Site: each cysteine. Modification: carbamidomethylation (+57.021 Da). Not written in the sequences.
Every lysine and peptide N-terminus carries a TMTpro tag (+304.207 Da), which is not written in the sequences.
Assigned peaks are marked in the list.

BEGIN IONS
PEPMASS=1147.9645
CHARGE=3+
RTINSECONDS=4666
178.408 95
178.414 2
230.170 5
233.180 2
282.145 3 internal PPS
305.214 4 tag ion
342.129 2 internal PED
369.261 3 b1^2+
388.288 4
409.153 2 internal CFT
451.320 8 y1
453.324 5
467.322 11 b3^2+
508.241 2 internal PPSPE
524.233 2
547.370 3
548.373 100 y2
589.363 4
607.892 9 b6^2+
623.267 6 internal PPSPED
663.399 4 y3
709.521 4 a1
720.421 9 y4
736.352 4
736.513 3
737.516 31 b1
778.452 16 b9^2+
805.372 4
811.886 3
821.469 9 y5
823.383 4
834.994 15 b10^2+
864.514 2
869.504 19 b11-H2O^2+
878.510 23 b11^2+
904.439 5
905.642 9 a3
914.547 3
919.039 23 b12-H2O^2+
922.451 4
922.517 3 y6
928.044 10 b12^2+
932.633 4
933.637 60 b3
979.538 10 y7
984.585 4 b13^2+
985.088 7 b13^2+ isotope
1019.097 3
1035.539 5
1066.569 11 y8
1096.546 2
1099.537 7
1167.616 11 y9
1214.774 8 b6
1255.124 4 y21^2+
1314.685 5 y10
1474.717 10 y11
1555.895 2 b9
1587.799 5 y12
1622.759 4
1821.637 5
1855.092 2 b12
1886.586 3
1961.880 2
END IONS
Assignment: KPVPPSPEDLSVICFTSGTTGDPK, confident
Modifications: only the fixed ones
Calculated monoisotopic mass: 3440.8683 Da
Mass error: +1.0 ppm
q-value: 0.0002
Residues whose order the peaks leave open: P2-V3, P4-S6, P7-D9

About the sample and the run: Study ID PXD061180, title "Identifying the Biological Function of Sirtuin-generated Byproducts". Derived from Homo sapiens. Conditions of this sample: strain: HCT116; material: cell lysate; extract: soluble fraction after 48-58 °C heat gradient; multiplexed treatments: water control, O-acetyl-ADP-ribose, ADP-ribose, nicotinamide, NAD, AMP (1 mM each). Digest: trypsin. Instrument and fragmentation method: Orbitrap Fusion Lumos, HCD.